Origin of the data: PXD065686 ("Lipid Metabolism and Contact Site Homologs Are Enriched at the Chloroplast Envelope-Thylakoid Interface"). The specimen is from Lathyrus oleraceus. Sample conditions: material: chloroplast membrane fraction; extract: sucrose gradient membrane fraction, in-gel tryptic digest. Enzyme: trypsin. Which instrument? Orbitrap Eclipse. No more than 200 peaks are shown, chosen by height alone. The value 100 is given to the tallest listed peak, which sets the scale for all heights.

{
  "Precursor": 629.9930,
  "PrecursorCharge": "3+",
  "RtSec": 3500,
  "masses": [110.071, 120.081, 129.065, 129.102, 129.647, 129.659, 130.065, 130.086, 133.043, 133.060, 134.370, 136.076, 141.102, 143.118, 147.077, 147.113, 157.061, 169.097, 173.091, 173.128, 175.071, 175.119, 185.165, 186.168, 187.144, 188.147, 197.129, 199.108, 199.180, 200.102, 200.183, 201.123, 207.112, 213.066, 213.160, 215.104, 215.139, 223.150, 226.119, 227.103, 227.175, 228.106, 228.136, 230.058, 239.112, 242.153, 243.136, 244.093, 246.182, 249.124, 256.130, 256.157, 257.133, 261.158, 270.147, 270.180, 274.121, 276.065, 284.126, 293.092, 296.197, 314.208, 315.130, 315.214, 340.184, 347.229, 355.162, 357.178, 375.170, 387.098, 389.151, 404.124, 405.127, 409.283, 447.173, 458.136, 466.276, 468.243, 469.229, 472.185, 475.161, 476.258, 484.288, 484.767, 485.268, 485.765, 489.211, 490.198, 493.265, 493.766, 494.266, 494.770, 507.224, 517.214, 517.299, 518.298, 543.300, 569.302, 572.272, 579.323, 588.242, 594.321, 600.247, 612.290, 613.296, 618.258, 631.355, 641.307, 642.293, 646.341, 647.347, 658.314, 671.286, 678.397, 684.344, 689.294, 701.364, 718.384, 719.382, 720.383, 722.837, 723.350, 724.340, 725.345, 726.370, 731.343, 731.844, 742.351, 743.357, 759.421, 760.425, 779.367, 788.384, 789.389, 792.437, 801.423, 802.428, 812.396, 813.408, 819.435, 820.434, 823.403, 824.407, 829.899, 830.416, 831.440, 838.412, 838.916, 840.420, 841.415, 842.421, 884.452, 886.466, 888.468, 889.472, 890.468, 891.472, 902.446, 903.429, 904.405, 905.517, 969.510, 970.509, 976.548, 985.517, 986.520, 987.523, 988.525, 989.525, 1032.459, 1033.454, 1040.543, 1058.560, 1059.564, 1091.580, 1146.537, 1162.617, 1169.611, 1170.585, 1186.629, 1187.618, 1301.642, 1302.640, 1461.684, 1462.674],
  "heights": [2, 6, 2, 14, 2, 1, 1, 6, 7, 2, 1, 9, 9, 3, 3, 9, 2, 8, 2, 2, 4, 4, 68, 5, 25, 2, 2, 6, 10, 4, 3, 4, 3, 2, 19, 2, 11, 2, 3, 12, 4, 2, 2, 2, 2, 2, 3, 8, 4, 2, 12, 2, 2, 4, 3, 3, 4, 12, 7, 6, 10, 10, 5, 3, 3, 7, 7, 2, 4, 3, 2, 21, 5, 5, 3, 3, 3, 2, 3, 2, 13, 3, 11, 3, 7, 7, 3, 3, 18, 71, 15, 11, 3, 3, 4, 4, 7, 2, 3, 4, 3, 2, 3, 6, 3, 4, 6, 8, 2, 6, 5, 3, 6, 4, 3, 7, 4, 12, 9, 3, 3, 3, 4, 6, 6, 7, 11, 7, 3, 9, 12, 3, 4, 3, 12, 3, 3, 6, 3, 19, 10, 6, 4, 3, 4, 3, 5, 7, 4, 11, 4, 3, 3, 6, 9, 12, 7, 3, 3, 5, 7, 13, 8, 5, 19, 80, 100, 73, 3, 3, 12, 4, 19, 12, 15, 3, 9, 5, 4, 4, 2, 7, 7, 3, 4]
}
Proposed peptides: {"LVTLC(+57.02)DQAPATSFHTVK": "high"}
Formula: C83H134N22O26S | Calculated mass: 1886.9560 Da | Precursor mass error: +0.6 ppm | Bond coverage: 14 of 16 | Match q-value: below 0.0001 | Protein: Protein kinase domain-containing protein (KIW84_041996, A0A9D4XA35) | Position in protein: 104-120 | Organism: Pisum sativum | Measured neutral mass: 1886.957 Da | Order not shown by the fragments: L1-V2, S12-F13
Peak identities: 987.523 (y9); 988.525 (y9 M+1); 185.165 (a2); 404.124 (internal C(+57.02)DQ); 1058.560 (y10); 213.160 (b2); 819.435 (y7); 129.102 (y1-18); 969.510 (y9-18); 475.161 (internal C(+57.02)DQA); 1059.564 (y10 M+1); 718.384 (y6); 890.468 (y8); 731.844 (y13^2 M+1); 484.288 (y4); 314.208 (b3); 296.197 (b3-18); 820.434 (y7 M+1); 719.382 (y6 M+1); 147.113 (y1); 641.307 (internal PATSFH); 970.509 (y9-18 M+1); 347.229 (y3); 891.472 (y8 M+1); 133.043 (imm. C(cam)); 731.343 (y13^2); 1302.640 (y12 M+1); 838.916 (y15^2 M+1); 485.268 (y9-18^2); 485.765 (y9-18^2 M+1); 1301.642 (y12); 812.396 (b7-18); 120.081 (imm. F); 130.086 (y1-17); 405.127 (internal C(+57.02)DQ M+1); 186.168 (a2 M+1); 1169.611 (y11-17); 315.130 (internal DQA); 838.412 (y15^2); 409.283 (b4-18); 1186.629 (y11); 375.170 (internal TLC(+57.02)); 246.182 (y2); 830.416 (b7); 1040.543 (y10-18); 1170.585 (b11); 701.364 (y6-17); 722.837 (y13-17^2); 684.344 (b6-18); 989.525 (y9 M+2); 490.198 (internal TLC(+57.02)D); 1461.684 (y13); 270.147 (internal PAT); 779.367 (y14-17^2); 315.214 (b3 M+1); 829.899 (y15-17^2); 466.276 (y4-18); 720.383 (y6 M+2); 802.428 (y7-18 M+1); 801.423 (y7-18); 389.151 (internal LC(+57.02)D); 569.302 (b5-18); 357.178 (internal PATS); 110.071 (imm. H)